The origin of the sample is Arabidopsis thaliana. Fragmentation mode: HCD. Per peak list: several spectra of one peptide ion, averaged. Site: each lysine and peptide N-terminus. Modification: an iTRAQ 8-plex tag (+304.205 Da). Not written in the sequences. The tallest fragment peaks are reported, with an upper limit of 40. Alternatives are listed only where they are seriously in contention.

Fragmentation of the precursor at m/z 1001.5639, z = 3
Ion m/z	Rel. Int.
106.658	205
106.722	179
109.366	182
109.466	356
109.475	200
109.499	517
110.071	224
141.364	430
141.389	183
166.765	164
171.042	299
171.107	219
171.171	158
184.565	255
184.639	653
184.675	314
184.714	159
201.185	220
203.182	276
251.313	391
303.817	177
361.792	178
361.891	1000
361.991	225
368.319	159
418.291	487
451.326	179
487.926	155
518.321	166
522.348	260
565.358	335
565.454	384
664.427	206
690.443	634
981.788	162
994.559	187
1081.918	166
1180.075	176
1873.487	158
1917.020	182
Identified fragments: 451.326 = y1+ | 522.348 = y2+ | 690.443 = y4+ | 418.291 = b1+ | 565.358 = b2+ | 664.427 = b3+ | 994.559 = b6+ | 1917.020 = b15-H2O+ | 110.071 = Imm-H
Peptide call: LFVTNDAATIVNELEIQHPAAK
Posterior probability: 90%
Chemical formula: C121[13C]14H220N34[15N]2O40
Monoisotopic mass: 3001.6698 Da
Matched intensity: 24%
Bond coverage: 7 of 21
Source protein: T-complex protein 1 subunit theta (CCT8, Q94K05)
Stretches of unproven order: T4-D6, A7-H18, P19-A20